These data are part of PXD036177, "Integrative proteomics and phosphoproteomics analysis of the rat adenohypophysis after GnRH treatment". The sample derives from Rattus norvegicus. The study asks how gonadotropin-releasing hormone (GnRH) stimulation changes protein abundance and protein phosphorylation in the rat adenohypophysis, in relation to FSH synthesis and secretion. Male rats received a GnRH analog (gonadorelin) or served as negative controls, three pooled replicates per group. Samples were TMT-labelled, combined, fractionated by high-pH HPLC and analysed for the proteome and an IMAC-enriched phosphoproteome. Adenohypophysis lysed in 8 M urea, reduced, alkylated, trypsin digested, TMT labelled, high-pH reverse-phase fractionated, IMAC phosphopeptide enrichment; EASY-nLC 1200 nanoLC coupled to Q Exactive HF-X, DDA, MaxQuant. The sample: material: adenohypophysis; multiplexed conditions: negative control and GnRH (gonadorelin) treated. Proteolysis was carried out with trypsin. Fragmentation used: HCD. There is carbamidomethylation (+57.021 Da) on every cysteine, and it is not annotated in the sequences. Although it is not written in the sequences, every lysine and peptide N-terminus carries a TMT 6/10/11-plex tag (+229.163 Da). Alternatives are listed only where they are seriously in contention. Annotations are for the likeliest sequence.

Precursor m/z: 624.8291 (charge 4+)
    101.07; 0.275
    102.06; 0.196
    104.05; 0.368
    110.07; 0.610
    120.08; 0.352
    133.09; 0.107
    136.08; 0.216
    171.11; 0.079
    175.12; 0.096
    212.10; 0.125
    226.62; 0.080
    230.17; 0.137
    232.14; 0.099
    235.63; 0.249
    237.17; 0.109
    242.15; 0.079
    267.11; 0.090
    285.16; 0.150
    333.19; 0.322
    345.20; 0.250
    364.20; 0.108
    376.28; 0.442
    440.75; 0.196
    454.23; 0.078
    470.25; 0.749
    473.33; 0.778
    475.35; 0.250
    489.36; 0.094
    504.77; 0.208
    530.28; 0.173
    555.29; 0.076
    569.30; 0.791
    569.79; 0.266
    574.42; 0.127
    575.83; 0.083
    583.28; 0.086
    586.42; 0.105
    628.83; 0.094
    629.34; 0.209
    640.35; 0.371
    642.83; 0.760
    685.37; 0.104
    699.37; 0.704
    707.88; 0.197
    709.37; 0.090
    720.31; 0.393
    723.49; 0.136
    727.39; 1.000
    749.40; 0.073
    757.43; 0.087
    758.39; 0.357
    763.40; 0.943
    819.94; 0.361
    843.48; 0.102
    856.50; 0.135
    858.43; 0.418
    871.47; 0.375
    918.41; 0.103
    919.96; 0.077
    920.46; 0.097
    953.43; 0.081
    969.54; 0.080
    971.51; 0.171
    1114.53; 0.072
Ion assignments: y1 = 175.12, y2 = 232.14, y3 = 333.19, y4 = 470.25, y4 2+ = 235.63, y5 2+ = 285.16, y6 = 640.35, y7 = 727.39, y7 2+ = 364.20, y8 = 858.43, y9 = 971.51, b1 = 345.20, b3 = 530.28, b5 = 758.39, b6 = 871.47, b7 2+ = 504.77, b9 2+ = 642.83, b10 2+ = 699.37, b11 2+ = 763.40, b12 2+ = 819.94, y4-H2O 2+ = 226.62, y7-H2O = 709.37, b14-H2O 2+ = 919.96, b14-NH3 2+ = 920.46, a6 = 843.48, internal-AV = 171.11, internal-LQ = 242.15, internal-HE = 267.11, Q immonium = 101.07, E immonium = 102.06, M immonium = 104.05, H immonium = 110.07, F immonium = 120.08, whole tag = 230.17
Peptide: N[Deamidated]GQVELHEFLQLMSAVHTGR
Match probability: 99%
Modifications: deamidation on N1; Chemical formula: C106[13C]4H175N30[15N]O33S; Calculated mass: 2495.2794 Da; Error: +3.2 ppm; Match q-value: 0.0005; Taxon: Rattus norvegicus; Observed mass: 2495.287 Da; Order taken from the database: G2-Q3, V4-E5, E8-F9